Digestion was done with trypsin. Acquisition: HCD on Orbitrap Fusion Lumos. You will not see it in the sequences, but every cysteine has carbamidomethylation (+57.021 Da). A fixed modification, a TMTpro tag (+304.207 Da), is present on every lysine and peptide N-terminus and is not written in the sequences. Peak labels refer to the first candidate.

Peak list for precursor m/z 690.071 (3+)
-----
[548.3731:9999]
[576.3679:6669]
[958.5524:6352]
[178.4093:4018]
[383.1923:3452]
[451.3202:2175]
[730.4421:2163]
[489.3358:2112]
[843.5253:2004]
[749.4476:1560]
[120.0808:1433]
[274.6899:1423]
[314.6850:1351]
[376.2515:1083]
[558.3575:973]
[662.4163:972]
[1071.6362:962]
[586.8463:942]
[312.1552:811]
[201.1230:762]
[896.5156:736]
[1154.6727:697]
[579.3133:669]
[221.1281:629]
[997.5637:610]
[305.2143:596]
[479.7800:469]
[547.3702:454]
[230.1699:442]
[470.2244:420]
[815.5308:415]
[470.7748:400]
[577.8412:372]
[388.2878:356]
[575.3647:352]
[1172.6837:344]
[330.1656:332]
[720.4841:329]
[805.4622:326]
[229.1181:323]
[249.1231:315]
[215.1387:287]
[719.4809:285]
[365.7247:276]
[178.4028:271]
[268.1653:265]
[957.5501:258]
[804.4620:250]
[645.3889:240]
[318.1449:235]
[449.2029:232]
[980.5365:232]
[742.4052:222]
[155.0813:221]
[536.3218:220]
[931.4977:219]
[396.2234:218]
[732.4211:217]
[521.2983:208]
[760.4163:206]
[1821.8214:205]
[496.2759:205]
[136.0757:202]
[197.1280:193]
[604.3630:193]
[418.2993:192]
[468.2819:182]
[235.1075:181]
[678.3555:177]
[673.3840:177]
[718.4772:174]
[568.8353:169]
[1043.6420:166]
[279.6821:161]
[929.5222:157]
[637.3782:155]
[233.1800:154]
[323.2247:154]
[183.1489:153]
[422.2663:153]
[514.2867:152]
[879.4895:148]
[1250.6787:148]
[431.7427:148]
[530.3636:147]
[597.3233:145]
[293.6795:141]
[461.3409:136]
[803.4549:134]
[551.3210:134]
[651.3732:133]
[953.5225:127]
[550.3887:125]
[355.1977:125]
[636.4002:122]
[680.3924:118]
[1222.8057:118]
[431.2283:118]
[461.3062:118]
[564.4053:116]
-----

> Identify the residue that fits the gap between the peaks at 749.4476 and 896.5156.
The match is phenylalanine (F): gap 147.0680, residue mass 147.0684.

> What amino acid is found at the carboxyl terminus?
K (lysine).

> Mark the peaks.
120.0808,imm. F
155.0813,int. PG
197.1280,int. IT-H2O
201.1230,int. IS
215.1387,int. IT
221.1281,int. TF-CO
229.1181,int. LD
235.1075,int. FS
249.1231,int. TF
268.1653,int. PGL
274.6899,y2 2+
305.2143,cleaved tag
312.1552,int. DIT-H2O
330.1656,int. DIT
355.1977,int. ISPG
376.2515,b1
383.1923,int. PGLD
451.3202,y1
461.3409,a2
489.3358,b2
496.2759,int. PGLDI
530.3636,y2-H2O
548.3731,y2
558.3575,b3-H2O
576.3679,b3
597.3233,int. PGLDIT
645.3889,y3-NH3
662.4163,y3
730.4421,b5
732.4211,y4-NH3
749.4476,y4
815.5308,a6
843.5253,b6
879.4895,y5-NH3
896.5156,y5
958.5524,b7
980.5365,y6-NH3
997.5637,y6
1043.6420,a8
1071.6362,b8
1154.6727,b9-H2O
1172.6837,b9

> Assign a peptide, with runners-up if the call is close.
#1 AISPGLDITFSNPK	99%

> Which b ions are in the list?
b1, b2, b3, b5, b6, b7, b8 and b9.

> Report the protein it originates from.
Protein O-GlcNAcase (OGA, O60502), residues 136 to 149.